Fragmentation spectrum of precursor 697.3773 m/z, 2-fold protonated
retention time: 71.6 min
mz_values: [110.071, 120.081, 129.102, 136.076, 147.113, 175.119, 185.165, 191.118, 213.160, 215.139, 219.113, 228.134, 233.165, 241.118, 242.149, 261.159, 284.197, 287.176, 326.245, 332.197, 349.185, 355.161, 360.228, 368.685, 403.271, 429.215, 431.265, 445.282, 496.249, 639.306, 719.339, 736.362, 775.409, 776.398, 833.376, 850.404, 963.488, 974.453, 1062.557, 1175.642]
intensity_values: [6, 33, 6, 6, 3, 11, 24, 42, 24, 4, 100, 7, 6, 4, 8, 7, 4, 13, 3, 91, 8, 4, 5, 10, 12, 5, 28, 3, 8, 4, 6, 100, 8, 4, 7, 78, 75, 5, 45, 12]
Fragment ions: 120.081 (Imm-F), 175.119 (y1), 185.165 (int. IV-CO), 191.118 (a2), 213.160 (int. IV), 219.113 (b2), 228.134 (int. LN), 233.165 (int. FI-CO), 241.118 (int. PE[+14.0157]), 261.159 (int. FI), 326.245 (int. IVL), 332.197 (b3), 349.185 (y3), 355.161 (int. NPE[+14.0157]), 360.228 (int. FIV), 368.685 (y6++), 403.271 (a4), 431.265 (b4), 496.249 (y4), 639.306 (y5), 719.339 (y6-NH3), 736.362 (y6), 833.376 (y7-NH3), 850.404 (y7), 963.488 (y8), 1062.557 (y9), 1175.642 (y10)
Best candidate: AFIVLNPE[+14.0157]FSSR
Confidence: 90%
Modifications: methylation on E8 | Elemental formula: C65H100N16O18 | Bonds covered: 9 of 11 | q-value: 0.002 | Protein: Acyl-coenzyme A synthetase ACSM1, mitochondrial (ACSM1, Q9BEA2) | Location: 513-524 | Measured neutral mass: 1392.740 Da | Stretches of unproven order: A1-F2

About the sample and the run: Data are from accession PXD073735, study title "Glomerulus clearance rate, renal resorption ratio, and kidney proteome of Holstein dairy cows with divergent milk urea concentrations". Species of origin: Bos taurus. Sample details: strain: German Holstein; material: kidney cortex and medulla; medium: total mixed ration, 15% crude protein. Enzyme used for proteolysis: trypsin. The mass spectrometer was Q Exactive HF.